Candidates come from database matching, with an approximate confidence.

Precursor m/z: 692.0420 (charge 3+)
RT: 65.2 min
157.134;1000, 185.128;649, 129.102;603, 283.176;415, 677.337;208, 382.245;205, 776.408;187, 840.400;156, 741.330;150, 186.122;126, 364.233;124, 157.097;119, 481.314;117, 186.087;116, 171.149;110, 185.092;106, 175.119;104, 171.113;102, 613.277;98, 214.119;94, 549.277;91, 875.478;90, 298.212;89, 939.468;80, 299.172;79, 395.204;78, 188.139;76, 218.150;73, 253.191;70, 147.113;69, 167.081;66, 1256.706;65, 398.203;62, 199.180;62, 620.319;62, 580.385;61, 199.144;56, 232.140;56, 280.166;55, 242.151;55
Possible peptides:
  ALLGQGVDPGKVVVGAAM(+15.99)YGR, probable
Chemical formula: C91H152N26O27S
Monoisotopic mass: 2073.1041 Da
Intensity explained: 66%
Backbone bonds with an ion: 9 of 20
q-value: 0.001
Neutral mass: 2073.104 Da
Annotation:
157.134;1000 (a2), 185.128;649 (b2), 129.102;603 (?), 283.176;415 (PGK internal), 677.337;208 (y7-CH4SO), 382.245;205 (PGKV internal), 776.408;187 (y8-CH4SO), 840.400;156 (y8), 741.330;150 (y7), 186.122;126 (?), 364.233;124 (?), 157.097;119 (?), 481.314;117 (PGKVV internal), 186.087;116 (?), 171.149;110 (?), 185.092;106 (?), 175.119;104 (y1), 171.113;102 (?), 613.277;98 (y5), 214.119;94 (?), 549.277;91 (y5-CH4SO), 875.478;90 (y9-CH4SO), 298.212;89 (b3), 939.468;80 (y9), 299.172;79 (LGQ internal), 395.204;78 (y3), 188.139;76 (?), 218.150;73 (?), 253.191;70 (?), 147.113;69 (?), 167.081;66 (?), 1256.706;65 (y13-CH4SO), 398.203;62 (DPGK internal), 199.180;62 (?), 620.319;62 (y6-CH4SO), 580.385;61 (PGKVVV internal), 199.144;56 (?), 232.140;56 (y2), 280.166;55 (?), 242.151;55 (?)

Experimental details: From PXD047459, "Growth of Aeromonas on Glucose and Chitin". The study covers Aeromonas bestiarum and Aeromonas rivuli. Conditions of this sample: strain: DSM 13956; material: culture supernatant (secretome); medium: M9 minimal medium with amorphous chitin 0.5 g/L. Protein digestion was performed with trypsin. Instrument: Q Exactive HF; fragmentation: HCD.